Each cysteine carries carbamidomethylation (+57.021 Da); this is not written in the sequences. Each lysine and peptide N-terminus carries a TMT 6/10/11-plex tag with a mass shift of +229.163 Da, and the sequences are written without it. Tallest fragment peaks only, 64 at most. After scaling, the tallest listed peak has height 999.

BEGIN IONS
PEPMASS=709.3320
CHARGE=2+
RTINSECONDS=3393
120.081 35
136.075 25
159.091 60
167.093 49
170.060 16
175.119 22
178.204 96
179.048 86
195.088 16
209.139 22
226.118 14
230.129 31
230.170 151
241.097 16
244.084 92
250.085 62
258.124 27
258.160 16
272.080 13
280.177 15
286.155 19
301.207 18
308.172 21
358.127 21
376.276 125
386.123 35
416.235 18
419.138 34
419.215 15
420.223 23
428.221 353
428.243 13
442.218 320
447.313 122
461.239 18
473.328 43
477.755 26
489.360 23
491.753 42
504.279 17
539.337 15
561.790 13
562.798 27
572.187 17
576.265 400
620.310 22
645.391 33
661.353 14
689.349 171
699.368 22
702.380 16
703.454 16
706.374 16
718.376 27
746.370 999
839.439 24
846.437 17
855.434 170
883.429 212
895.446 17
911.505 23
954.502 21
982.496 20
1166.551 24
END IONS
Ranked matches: {"ACDLGHVWAC": "firm"}
Modified residues: only the fixed ones | Calculated mass: 1416.6481 Da | Mass error: +0.9 ppm | Backbone bonds with an ion: 9 of 9 | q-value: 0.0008 | Protein match: Cytochrome c oxidase assembly factor 7 (Coa7, Q921H9) | Organism: Mus musculus | Neutral mass: 1416.649 Da
Fragment ions: 179.05 y1 +C, 250.09 y2 +A, 301.21 b1 +A, 461.24 b2 +C, 576.27 b3 +D, 689.35 b4 +L, 746.37 b5 +G, 883.43 b6 +H, 442.22 b6(2+), 982.50 b7 +V, 491.75 b7(2+), 620.31 b9(2+) +WA, 661.35 a4, 718.38 a5, 855.43 a6, 954.50 a7, 167.09 internal GH-28, 195.09 internal GH, 230.13 internal WA-28, 258.12 internal WA, 258.16 internal VW-28, 286.16 internal VW, 308.17 internal LGH, 159.09 imm. W, 230.17 cleaved tag

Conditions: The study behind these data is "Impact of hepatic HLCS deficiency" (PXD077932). The sample analysed here came from Mus musculus. Sample conditions: run type: fraction series; material: liver; genotype: Hlcs floxed; time: 24 h fasted; tmt mix: eGFP-injected control and iCre-injected Hlcs liver knockout; fraction: 13. Cleavage enzyme: trypsin. The spectra come from Orbitrap Fusion Lumos, and fragmentation was by HCD.